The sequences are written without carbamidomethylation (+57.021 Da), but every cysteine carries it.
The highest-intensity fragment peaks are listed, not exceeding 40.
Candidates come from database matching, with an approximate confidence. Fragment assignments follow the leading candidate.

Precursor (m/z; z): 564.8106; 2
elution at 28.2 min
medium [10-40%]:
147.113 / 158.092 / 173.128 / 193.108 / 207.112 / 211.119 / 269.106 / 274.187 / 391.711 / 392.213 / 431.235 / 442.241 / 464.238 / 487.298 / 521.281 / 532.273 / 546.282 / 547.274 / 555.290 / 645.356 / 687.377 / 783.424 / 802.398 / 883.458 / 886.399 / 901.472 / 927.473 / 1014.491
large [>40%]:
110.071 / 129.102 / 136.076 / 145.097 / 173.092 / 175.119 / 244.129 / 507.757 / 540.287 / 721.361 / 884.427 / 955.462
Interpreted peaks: y1 +R 175.119, y5 487.298, y7 +AE 687.377, y8 +D 802.398, y9 +V 901.472, b4 442.241, b9 883.458, y1-NH3 158.092, b2-NH3 211.119
Call: ARVDAEAGLAR
Est. probability: 99%
Mods: none | Intensity explained: 18% | Order not shown by the fragments: A1-R2, A5-E6, A7-L9

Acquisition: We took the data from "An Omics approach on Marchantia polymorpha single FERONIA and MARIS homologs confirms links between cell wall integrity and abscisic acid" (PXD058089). The analysed material came from Marchantia polymorpha. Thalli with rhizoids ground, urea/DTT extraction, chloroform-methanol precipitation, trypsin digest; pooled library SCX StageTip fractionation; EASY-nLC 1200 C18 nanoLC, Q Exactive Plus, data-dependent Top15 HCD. Conditions of this sample: run type: fraction series; material: thallus with rhizoids; pooled conditions: Tak-1, Tak-2, Mpfer-1, Mpmri-1; extract: strong cation exchange fractionation; fraction: SCX fraction 8. The peptides come from proteins digested with trypsin. Acquisition: HCD on Q Exactive Plus.